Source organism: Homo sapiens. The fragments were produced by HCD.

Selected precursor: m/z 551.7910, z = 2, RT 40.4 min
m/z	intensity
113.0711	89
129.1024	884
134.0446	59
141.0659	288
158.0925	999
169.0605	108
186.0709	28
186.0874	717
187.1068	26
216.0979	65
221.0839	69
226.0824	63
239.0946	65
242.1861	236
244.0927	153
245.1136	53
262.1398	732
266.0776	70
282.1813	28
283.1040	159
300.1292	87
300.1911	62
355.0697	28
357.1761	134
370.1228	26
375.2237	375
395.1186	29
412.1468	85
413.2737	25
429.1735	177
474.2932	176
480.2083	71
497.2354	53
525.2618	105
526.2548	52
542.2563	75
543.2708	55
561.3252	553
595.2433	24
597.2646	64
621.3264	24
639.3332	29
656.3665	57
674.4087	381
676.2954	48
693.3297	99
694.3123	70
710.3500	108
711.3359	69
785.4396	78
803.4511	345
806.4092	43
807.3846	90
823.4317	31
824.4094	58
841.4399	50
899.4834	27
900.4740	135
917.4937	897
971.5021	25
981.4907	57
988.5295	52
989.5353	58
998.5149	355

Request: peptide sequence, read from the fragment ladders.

A neutral mass of 1101.567 Da follows from the precursor at m/z 551.7910 with charge 2+.

From the C-terminus, the y series, with water plus one proton (19.018) as its origin:
y1 134.0446: +115.0268 = D
y2 262.1398: +128.0952 = K
y3 375.2237: +113.0839 = L/I
y4 474.2932: +99.0695 = V
y5 561.3252: +87.0320 = S
y6 674.4087: +113.0835 = L/I
y7 803.4511: +129.0424 = E
y8 917.4937: +114.0426 = N
y9 988.5295: +71.0358 = A
MH+ - last y ion: 114.05 = N

Reading the b ions from the N-terminus, with a proton (1.007) as the start:
b2 186.0874: +185.0801 = a gap that could be A + N, or G + Q
b3 300.1292: +114.0418 = N
b4 429.1735: +129.0443 = E
b5 542.2563: +113.0828 = L/I
b(n) 841.4399: +299.1836 = a stretch that the mass alone does not identify
The whole peptide (MH+ - H2O) lies 243.12 above the last b ion, matching a gap that could be D + K, or R + S

The sequence assigned to this spectrum is NANELSVLKD, and its computed mass is 1101.567 Da. These steps cannot tell L from I.

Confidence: 99%
Peak assignments:
134.0446: y1
158.0925: a2
169.0605: b2-NH3
186.0874: b2
187.1068: internal SV
216.0979: internal NE-CO
226.0824: internal NE-H2O
242.1861: internal LK
244.0927: internal NE
245.1136: y2-NH3
262.1398: y2
282.1813: internal LSV-H2O
283.1040: b3-NH3
300.1292: b3
300.1911: internal LSV
357.1761: internal NEL
375.2237: y3
412.1468: b4-NH3
413.2737: internal LSVL
429.1735: b4
474.2932: y4
542.2563: b5
561.3252: y5
674.4087: y6
710.3500: b7-H2O
711.3359: b7-NH3
785.4396: y7-H2O
803.4511: y7
823.4317: b8-H2O
824.4094: b8-NH3
841.4399: b8
899.4834: y8-H2O
900.4740: y8-NH3
917.4937: y8
971.5021: y9-NH3
988.5295: y9
989.5353: y9 isotope